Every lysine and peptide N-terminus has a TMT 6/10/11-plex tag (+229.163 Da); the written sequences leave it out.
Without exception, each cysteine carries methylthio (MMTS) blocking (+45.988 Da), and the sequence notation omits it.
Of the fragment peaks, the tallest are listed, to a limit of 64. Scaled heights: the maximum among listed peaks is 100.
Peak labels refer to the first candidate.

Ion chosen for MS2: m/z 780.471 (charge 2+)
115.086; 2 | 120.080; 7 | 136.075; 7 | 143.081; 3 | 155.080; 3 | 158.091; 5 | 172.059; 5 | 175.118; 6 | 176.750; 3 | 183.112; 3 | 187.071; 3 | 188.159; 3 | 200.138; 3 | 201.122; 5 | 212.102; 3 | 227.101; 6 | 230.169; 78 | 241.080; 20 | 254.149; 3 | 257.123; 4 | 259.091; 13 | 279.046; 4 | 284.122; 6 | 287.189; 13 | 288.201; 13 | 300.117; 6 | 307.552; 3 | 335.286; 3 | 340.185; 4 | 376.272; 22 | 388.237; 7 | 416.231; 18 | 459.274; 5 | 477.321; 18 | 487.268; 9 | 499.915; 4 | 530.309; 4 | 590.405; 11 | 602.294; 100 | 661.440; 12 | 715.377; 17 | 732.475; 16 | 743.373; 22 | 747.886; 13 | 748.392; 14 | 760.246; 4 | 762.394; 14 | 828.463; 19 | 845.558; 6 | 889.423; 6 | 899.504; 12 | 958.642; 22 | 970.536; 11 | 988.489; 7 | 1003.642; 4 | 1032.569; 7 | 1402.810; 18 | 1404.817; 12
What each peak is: y1 = 376.272, y2 = 477.321, y3 = 590.405, y4 = 661.440, y5 = 732.475, y6 = 845.558, y7 = 958.642, b1 = 287.189, b2 = 416.231, b3 = 487.268, b4 = 602.294, b5 = 715.377, b6 = 828.463, b7 = 899.504, b8 = 970.536, a2 = 388.237, a3 = 459.274, internal AA-28 = 115.086, internal AA = 143.081, internal AD = 187.071, whole tag = 230.169
Peptide: GEADILAALTK 99%
Formula: C64[13C]8H124N14[15N]2O21
Calculated monoisotopic mass: 1558.9336 Da
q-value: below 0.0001
Stretches of unproven order: none

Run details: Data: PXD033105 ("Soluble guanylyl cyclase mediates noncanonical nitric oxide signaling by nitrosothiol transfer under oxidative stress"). The study covers Mus musculus and Rattus norvegicus. For digestion, trypsin was used. What were the spectra measured on? Q Exactive HF.